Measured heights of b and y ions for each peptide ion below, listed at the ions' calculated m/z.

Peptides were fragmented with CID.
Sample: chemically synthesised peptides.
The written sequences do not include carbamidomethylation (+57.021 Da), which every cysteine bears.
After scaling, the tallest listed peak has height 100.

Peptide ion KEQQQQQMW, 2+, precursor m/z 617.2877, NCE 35
205.10:36 <y1>
257.63:2 <b4^2>
258.14:3 <b2>
336.14:42 <y2>
385.69:4 <b6^2>
386.20:10 <b3>
449.72:25 <b7^2>
464.20:17 <y3>
514.26:19 <b4>
515.24:70 <b8^2>
592.25:19 <y4>
642.32:27 <b5>
720.31:13 <y5>
770.38:37 <b6>
848.37:10 <y6>
898.44:66 <b7>
976.43:6 <y7>
1029.48:100 <b8>

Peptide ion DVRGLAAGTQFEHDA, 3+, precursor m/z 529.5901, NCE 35
205.08:3 <y2>
306.68:2 <b6^2>
309.63:2 <y5^2>
342.14:17 <y3>
370.71:4 <b8^2>
371.20:2 <b3>
373.66:5 <y6^2>
421.23:11 <b9^2>
424.18:5 <y7^2>
428.23:3 <b4>
452.69:8 <y8^2>
471.18:17 <y4>
485.26:100 <b10^2>
488.21:6 <y9^2>
523.73:33 <y10^2>
541.31:3 <b5>
558.79:14 <b11^2>
608.78:8 <y12^2>
612.35:13 <b6>
618.25:28 <y5>
623.31:19 <b12^2>
683.38:22 <b7>
686.83:4 <y13^2>
691.84:5 <b13^2>
736.37:2 <y14^2>
740.40:5 <b8>
746.31:7 <y6>
749.36:12 <b14^2>
841.45:9 <b9>
847.36:2 <y7>
904.38:2 <y8>
969.51:2 <b10>

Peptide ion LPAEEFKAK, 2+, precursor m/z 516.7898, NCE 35
211.14:5 <b2>
218.15:2 <y2>
282.18:3 <b3>
346.24:1 <y3>
411.22:9 <b4>
443.74:1 <b8^2>
460.25:100 <y8^2>
493.31:5 <y4>
540.27:2 <b5>
622.36:7 <y5>
687.33:1 <b6>
751.40:7 <y6>
815.43:4 <b7>
822.44:23 <y7>
886.47:5 <b8>
919.49:6 <y8>

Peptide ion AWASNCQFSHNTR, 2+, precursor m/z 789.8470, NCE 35
258.12:8 <b2>
276.17:6 <y2>
329.16:4 <b3>
390.21:19 <y3>
416.19:2 <b4>
525.23:5 <y8^2>
527.27:31 <y4>
530.24:4 <b5>
582.25:14 <y9^2>
614.30:54 <y5>
625.77:59 <y10^2>
652.27:21 <b11^2>
661.29:100 <y11^2>
690.27:4 <b6>
754.33:20 <y12^2>
761.37:37 <y6>
818.33:3 <b7>
889.43:23 <y7>
965.39:5 <b8>
1049.46:27 <y8>
1052.43:3 <b9>
1163.50:15 <y9>
1189.48:11 <b10>
1250.53:18 <y10>
1303.53:8 <b11>
1321.57:16 <y11>
1404.57:5 <b12>

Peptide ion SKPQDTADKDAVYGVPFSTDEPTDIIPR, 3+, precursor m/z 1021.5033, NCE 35
385.26:4 <y3>
498.34:7 <y4>
556.27:3 <b5>
578.80:1 <y10^2>
613.37:2 <y5>
622.31:1 <y11^2>
628.81:4 <b12^2>
657.32:2 <b6>
710.34:10 <b13^2>
714.41:2 <y6>
728.36:2 <b7>
738.85:11 <b14^2>
744.37:62 <y13^2>
788.39:100 <b15^2>
793.91:4 <y14^2>
811.47:22 <y7>
822.42:2 <y15^2>
836.91:4 <b16^2>
843.38:6 <b8>
903.95:6 <y16^2>
910.45:8 <b17^2>
940.51:14 <y8>
953.96:9 <b18^2>
971.48:3 <b9>
989.00:3 <y18^2>
1004.49:7 <b19^2>
1055.54:10 <y9>
1062.00:12 <b20^2>
1086.51:4 <b10>
1110.56:5 <y20^2>
1126.52:14 <b21^2>
1156.58:9 <y10>
1157.54:8 <b11>
1168.08:1 <y21^2>
1175.05:2 <b22^2>
1203.59:2 <y22^2>
1225.57:1 <b23^2>
1243.62:11 <y11>
1254.12:5 <y23^2>
1256.61:7 <b12>
1283.08:6 <b24^2>
1311.63:2 <y24^2>
1339.63:11 <b25^2>
1390.68:4 <y12>
1396.17:17 <b26^2>
1419.68:4 <b13>
1424.19:19 <y26^2>
1444.70:2 <b27^2>
1476.70:2 <b14>
1487.74:88 <y13>
1488.24:70 <y27^2>
1575.76:27 <b15>
1586.81:1 <y14>
1643.83:5 <y15>
1806.89:2 <y16>

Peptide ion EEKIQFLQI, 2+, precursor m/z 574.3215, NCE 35
259.09:5 <b2>
260.16:47 <y2>
373.24:31 <y3>
387.19:3 <b3>
444.74:6 <b7^2>
500.27:100 <b4>
508.77:83 <b8^2>
509.80:2 <y8^2>
520.31:56 <y4>
628.33:26 <b5>
648.37:20 <y5>
761.46:11 <y6>
775.40:14 <b6>
888.48:34 <b7>
889.55:24 <y7>
1016.54:5 <b8>

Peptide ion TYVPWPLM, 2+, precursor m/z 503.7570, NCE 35
150.06:15 <y1>
263.14:20 <y2>
265.12:40 <b2>
360.20:100 <y3>
364.19:44 <b3>
461.24:16 <b4>
546.27:7 <y4>
643.33:73 <y5>
647.32:82 <b5>
742.40:27 <y6>
744.37:20 <b6>
857.46:68 <b7>